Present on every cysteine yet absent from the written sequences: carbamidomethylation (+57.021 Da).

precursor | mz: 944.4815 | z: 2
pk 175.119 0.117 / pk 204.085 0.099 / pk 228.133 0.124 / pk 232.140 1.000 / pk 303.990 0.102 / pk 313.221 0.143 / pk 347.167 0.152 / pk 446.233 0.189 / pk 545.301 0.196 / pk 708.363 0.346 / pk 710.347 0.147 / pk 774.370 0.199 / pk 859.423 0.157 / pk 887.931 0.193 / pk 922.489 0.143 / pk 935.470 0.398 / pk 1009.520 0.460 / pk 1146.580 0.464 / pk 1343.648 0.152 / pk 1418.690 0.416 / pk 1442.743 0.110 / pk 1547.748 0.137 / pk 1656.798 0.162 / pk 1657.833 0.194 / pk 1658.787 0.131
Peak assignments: 175.119 = y1; 232.140 = y2; 347.167 = y3; 446.233 = y4; 545.301 = y5; 708.363 = y6; 922.489 = y8; 1009.520 = y9; 1146.580 = y10; 1418.690 = y14; 1547.748 = y15; 774.370 = y15^2; 859.423 = y17^2; 887.931 = y18^2; 228.133 = b3; 1343.648 = b14; 1656.798 = b17; 935.470 = parent-H2O^2
Top hit: IGGLEGGGTHSTLYVVDGR (0.99)
Modifications: none
Molecular formula: C81H130N24O28
Intensity explained: 84%
Backbone bonds with an ion: 14 of 18
Protein match: N-acetyl-D-glucosamine kinase (100122843, A0A7M7LJR5)
Taxon: Nasonia vitripennis
Observed mass: 1886.948 Da

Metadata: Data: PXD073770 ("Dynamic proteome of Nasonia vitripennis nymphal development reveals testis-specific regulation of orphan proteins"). The sample comes from Nasonia vitripennis. Digestion enzyme: trypsin. Spectra from Q Exactive HF.